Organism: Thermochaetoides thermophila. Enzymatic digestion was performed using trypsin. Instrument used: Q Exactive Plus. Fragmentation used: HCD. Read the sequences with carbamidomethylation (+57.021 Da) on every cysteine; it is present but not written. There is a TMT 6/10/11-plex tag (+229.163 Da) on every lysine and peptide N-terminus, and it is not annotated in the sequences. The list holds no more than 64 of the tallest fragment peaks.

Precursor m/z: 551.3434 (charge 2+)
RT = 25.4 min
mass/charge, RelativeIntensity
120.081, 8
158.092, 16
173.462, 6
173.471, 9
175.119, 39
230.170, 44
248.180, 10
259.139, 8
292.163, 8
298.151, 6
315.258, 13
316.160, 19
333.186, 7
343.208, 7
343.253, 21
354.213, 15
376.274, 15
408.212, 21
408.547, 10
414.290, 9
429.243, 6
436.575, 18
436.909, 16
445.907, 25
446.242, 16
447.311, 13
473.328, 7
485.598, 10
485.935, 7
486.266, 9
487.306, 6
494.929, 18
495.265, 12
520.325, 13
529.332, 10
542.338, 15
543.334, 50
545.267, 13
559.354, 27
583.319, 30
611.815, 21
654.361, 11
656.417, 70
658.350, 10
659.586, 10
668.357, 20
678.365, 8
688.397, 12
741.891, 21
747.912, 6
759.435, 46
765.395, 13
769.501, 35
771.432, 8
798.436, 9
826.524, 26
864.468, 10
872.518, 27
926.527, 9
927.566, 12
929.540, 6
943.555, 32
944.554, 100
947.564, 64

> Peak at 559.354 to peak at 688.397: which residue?
The interval measures 129.043 and matches glutamate (E), residue mass 129.043.

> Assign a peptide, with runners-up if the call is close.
{"LAELIGTR": "high"}

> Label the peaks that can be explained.
158.092 → y1-17
175.119 → y1
230.170 → cleaved tag
259.139 → y2-17
315.258 → a1
316.160 → y3-17
333.186 → y3
343.253 → b1
414.290 → b2
429.243 → y4-17
542.338 → prec-18^2
543.334 → b3
559.354 → y5
656.417 → b4
688.397 → y6
759.435 → y7
769.501 → b5
826.524 → b6
927.566 → b7

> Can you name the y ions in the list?
y1, y3, y5, y6 and y7.

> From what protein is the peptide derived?
Phosphotransferase (CTHT_0057190, G0SCG9, Chaetomium thermophilum), residues 386 to 393.